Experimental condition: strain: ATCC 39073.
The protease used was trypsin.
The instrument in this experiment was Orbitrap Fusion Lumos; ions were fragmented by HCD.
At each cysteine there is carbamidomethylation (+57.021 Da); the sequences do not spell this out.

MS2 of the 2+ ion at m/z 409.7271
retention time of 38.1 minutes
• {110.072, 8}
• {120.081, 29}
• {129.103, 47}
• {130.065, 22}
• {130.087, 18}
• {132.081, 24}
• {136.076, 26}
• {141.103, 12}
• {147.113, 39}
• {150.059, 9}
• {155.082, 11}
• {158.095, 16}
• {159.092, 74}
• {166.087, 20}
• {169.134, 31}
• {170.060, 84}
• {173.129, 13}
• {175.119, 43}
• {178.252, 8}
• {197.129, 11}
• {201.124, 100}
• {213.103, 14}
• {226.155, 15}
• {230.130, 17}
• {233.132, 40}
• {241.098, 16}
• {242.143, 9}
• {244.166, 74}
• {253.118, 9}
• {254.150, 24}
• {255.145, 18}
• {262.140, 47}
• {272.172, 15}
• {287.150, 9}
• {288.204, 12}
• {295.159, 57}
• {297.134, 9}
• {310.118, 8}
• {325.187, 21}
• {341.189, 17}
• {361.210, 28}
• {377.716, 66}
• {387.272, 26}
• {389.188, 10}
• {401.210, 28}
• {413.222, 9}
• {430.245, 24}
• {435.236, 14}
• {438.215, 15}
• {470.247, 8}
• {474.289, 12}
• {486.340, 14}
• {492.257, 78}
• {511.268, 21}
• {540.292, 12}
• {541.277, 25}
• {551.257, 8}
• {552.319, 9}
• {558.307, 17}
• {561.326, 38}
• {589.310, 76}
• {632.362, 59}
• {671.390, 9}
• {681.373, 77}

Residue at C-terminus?
K (lysine).

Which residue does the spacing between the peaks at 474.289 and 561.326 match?
Gap of 87.037 observed, consistent with residue mass 87.032 for serine (S).

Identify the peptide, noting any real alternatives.
WASLVDK (0.90)

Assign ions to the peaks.
mz,ion
129.103,y1-H2O
130.087,y1-NH3
147.113,y1
159.092,immonium W
230.130,a2
262.140,y2
361.210,y3
401.210,parent-NH3 2+
474.289,y4
561.326,y5
632.362,y6

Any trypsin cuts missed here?
Zero missed sites.

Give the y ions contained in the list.
y1, y2, y3, y4, y5 and y6.